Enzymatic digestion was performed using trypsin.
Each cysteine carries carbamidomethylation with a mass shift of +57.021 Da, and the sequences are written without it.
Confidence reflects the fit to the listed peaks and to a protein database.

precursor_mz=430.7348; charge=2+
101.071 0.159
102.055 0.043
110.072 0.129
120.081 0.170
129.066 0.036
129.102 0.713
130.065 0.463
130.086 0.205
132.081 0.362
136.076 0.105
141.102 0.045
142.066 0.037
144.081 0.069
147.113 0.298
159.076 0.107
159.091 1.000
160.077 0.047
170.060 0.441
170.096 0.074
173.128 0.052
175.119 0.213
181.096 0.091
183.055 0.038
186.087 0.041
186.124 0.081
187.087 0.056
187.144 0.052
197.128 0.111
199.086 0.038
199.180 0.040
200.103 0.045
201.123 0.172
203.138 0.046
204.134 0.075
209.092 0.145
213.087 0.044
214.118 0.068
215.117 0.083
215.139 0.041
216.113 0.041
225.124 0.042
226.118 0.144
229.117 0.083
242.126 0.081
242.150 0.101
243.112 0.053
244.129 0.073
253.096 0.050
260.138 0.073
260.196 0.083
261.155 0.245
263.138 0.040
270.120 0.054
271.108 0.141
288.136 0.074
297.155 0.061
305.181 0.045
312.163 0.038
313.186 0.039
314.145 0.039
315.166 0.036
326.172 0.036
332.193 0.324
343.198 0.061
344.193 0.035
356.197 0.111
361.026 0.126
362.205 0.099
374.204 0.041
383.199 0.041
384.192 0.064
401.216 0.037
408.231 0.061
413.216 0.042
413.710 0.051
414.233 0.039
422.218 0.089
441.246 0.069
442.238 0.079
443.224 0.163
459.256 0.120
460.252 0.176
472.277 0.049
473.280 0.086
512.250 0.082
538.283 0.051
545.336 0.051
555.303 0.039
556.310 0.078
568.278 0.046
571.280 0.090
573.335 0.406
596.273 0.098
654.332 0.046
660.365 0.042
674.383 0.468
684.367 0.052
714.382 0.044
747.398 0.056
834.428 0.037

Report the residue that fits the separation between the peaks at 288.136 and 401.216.
The two peaks differ by 113.080; this matches leucine or isoleucine (L/I), residue mass 113.084.

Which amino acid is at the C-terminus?
K = lysine.

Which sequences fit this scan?
WTLQANK
Reliability: near certain

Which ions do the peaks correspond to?
  101.071 Q immonium
  129.102 y1-18
  130.086 y1-17
  147.113 y1
  159.091 W immonium
  244.129 y2-17
  260.138 a2
  261.155 y2
  270.120 b2-18
  288.136 b2
  313.186 int. LQA
  314.145 int. QAN
  315.166 y3-17
  332.193 y3
  343.198 int. TLQ
  401.216 b3
  414.233 int. TLQA
  422.218 precursor-17^2+
  442.238 y4-18
  443.224 y4-17
  460.252 y4
  512.250 b4-17
  556.310 y5-17
  573.335 y5
  674.383 y6
Probably mixed in: EPDLSSDIKER, 3+, precursor 430.22. Ions: y1 175.119, y4 545.336, y5 660.365, y6 747.398, y7 834.428